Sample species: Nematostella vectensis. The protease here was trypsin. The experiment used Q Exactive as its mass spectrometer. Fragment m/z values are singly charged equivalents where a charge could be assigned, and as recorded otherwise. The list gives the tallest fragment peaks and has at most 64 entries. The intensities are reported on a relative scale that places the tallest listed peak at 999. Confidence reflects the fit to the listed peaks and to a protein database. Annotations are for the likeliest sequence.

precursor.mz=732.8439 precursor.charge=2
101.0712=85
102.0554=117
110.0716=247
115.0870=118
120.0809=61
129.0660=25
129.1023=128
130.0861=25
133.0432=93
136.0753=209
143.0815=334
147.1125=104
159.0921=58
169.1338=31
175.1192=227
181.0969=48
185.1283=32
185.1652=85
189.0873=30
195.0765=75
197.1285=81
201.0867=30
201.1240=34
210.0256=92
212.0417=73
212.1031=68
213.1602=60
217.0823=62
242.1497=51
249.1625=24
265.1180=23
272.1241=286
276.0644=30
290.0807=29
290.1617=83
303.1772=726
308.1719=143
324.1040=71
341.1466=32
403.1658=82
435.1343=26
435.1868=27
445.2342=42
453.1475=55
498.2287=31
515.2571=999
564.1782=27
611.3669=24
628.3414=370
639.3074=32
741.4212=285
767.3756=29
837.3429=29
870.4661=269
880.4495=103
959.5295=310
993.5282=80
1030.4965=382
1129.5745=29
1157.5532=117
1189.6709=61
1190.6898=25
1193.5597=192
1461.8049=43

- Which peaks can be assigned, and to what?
  175.12: y1 +R
303.18: y2 +Q
515.26: y4 +PD
628.34: y5 +L
741.42: y6 +L
870.47: y7 +E
1030.50: y8 +C[Carbamidomethyl]
1193.56: y9 +Y
143.08: b2 +AA
272.12: b3 +E
435.19: b4 +Y
837.34: b7 +C[Carbamidomethyl]EL
498.23: y4-NH3
115.09: a2
201.09: int AE
290.08: int C[Carbamidomethyl]E
341.15: int PDQ
403.17: int C[Carbamidomethyl]EL
101.07: Imm-Q
102.06: Imm-E
133.04: Imm-C(cam)
136.08: Imm-Y

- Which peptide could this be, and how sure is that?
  {"AAEYC[Carbamidomethyl]ELLPDQR": 0.99}